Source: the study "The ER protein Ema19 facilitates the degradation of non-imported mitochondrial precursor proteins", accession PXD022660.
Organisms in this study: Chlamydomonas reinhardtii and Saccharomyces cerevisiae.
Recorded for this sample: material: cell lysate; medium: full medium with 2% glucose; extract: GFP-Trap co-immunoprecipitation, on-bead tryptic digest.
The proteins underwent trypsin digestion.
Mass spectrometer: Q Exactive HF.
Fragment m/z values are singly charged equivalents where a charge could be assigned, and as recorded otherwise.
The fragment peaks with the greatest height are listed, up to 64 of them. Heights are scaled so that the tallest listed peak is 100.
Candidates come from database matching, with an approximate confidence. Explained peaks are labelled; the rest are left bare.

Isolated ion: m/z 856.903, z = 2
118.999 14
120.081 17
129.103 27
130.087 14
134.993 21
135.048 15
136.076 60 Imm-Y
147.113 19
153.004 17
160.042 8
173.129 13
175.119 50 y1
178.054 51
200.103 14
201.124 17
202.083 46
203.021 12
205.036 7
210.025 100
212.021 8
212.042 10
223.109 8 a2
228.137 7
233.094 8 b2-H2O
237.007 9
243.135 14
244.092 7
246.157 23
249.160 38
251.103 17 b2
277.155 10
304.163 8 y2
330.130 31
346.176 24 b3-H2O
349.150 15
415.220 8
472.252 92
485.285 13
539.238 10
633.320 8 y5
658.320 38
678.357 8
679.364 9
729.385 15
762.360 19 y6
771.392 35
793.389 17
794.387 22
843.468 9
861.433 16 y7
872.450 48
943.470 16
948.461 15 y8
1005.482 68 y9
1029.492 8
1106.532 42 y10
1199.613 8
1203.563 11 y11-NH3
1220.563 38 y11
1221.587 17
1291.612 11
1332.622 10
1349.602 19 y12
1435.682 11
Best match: YSLENTGSVEETVER, confident, 99%
Modifications: none
Calculated monoisotopic mass: 1711.7901 Da
Bonds covered: 11 of 14
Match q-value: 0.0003
Protein match: Coupling of ubiquitin conjugation to ER degradation protein 1 (CUE1, P38428)
Residues: 87-101
Observed mass: 1711.791 Da